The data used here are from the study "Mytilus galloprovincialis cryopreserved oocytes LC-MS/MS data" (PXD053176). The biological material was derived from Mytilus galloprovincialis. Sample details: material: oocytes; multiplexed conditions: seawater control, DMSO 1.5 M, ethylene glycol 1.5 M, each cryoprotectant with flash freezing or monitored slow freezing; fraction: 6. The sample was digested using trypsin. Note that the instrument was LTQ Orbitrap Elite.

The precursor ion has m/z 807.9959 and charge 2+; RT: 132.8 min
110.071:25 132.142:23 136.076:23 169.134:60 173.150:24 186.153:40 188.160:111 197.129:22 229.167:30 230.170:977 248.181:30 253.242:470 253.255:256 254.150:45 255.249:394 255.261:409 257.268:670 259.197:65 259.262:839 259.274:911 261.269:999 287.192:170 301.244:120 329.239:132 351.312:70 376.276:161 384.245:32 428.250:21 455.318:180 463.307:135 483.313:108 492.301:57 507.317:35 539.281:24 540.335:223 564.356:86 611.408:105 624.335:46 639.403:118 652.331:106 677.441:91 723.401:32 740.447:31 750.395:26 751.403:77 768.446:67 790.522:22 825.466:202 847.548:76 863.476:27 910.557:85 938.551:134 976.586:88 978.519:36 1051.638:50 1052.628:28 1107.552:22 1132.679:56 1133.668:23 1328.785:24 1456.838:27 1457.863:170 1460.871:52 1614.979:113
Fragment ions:
230.170 → tag ion
254.150 → internal PVG
259.197 → a1
287.192 → b1
376.276 → y1
384.245 → b2
455.318 → a3
463.307 → y2
483.313 → b3
539.281 → internal PVGVEG
540.335 → b4
564.356 → y3
611.408 → a5
639.403 → b5
677.441 → y4
740.447 → a6
768.446 → b6
790.522 → y5
825.466 → b7
847.548 → y6
910.557 → a8
938.551 → b8
976.586 → y7
1051.638 → b9
1132.679 → y9
1614.979 → p
Peptide call: (tmt)-GPVGVEGLLTSK(tmt) (prob. 99%)
Molecular formula: C67[13C]8H129N15[15N]2O21
Calculated mass: 1613.9758 Da
Error: +0.9 ppm
Matched intensity: 35%
Cleavages seen: 11 of 11
Organism: Mytilus galloprovincialis
Precursor neutral mass: 1613.977 Da